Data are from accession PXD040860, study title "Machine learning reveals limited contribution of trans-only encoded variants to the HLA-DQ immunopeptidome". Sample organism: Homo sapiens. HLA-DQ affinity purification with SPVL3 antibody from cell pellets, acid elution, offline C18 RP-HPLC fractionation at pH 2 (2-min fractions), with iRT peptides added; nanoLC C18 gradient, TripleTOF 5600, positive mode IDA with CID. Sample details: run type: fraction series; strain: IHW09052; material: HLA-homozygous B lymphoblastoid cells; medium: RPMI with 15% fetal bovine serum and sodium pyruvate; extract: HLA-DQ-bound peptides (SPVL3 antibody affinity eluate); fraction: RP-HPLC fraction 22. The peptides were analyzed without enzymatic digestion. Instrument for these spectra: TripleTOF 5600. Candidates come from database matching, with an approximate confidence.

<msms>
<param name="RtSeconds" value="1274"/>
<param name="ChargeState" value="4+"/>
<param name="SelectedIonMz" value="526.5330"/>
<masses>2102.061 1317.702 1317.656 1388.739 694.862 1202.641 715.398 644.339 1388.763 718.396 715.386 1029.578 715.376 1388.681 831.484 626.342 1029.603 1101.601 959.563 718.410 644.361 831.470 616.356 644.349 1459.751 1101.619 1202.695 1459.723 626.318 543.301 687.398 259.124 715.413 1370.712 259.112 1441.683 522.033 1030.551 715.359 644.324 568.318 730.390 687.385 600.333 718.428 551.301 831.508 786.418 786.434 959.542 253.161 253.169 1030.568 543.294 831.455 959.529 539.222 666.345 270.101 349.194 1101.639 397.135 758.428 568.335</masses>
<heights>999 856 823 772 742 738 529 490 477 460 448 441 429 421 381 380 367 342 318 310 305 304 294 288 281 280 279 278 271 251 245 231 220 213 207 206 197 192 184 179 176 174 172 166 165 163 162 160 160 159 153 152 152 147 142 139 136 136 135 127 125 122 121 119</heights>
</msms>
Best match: LRSWTAADTAAQITQRKW [99%]
Modified residues: none
Formula: C93H147N29O27
Theoretical neutral mass: 2102.1021 Da
Precursor error: +0.4 ppm
Intensity explained: 41%
Cleavages seen: 10 of 17
From protein: HLA class I histocompatibility antigen, B alpha chain (HLA-B, P01889)
Location: 154-171
Order not shown by the fragments: L1-W4, T14-W18
Assignments:
| m/z | ion |
|---|---|
| 253.169 | b2-NH3 |
| 349.194 | b6-H2O^2 |
| 522.033 | precursor-H2O^4 |
| 543.301 | b4 |
| 551.301 | y9^2 |
| 600.333 | y4-NH3 |
| 616.356 | a5 |
| 626.342 | b5-H2O |
| 644.349 | b5 |
| 694.862 | y12^2 |
| 715.386 | b6 |
| 718.396 | y5 |
| 730.390 | y13^2 |
| 758.428 | a7 |
| 786.418 | b7 |
| 831.484 | y6 |
| 959.542 | y7 |
| 1030.568 | y8 |
| 1101.619 | y9 |
| 1202.641 | y10 |
| 1317.702 | y11 |
| 1370.712 | y12-H2O |
| 1388.739 | y12 |
| 1459.751 | y13 |